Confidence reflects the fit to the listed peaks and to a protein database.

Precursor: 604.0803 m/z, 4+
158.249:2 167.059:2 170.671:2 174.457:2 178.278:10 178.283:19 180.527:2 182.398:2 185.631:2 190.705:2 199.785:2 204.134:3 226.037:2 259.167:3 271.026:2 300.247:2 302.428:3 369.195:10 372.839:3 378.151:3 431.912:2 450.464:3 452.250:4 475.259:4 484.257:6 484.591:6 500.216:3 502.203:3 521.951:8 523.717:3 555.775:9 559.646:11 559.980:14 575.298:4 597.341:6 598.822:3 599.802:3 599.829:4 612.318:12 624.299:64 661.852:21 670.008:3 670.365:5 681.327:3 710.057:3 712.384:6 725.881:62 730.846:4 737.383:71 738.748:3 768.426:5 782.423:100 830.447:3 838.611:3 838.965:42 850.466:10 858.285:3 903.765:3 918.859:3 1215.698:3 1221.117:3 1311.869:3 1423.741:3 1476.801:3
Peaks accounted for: 204.134 [y2] | 369.195 [y7^2] | 452.250 [y4] | 484.257 [b12^3] | 484.591 [b12^3 13C] | 521.951 [b13^3] | 555.775 [b9^2] | 559.646 [b14^3] | 559.980 [b14^3 13C] | 597.341 [b15^3] | 599.829 [parent-NH3^4] | 612.318 [b10^2] | 624.299 [y6] | 661.852 [b11^2] | 725.881 [b12^2] | 737.383 [y7] | 782.423 [b13^2] | 830.447 [b14-NH3^2] | 838.965 [b14^2] | 850.466 [y8]
Best candidate: LRQFQENGHIVQLLIGDFTGK 0.90
Modifications: none | Elemental formula: C109H173N31O31 | Error: +0.3 ppm | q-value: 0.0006 | From protein: Tyrosine--tRNA ligase 2 (tyrS2, P25151) | Residues: 74-94 | Order not fixed by the main ion series: L1-H9, G16-D17, F18-T19, G20-K21

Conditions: The sample comes from Bacillus subtilis subsp. subtilis str. 168. The sample: strain: 168; material: cells, soluble proteome; treatment: in-cell crosslinking with DSSO; extract: crosslinked peptides enriched by cation exchange and size exclusion chromatography. The peptides result from digestion with trypsin. The instrument used was Orbitrap Fusion Lumos.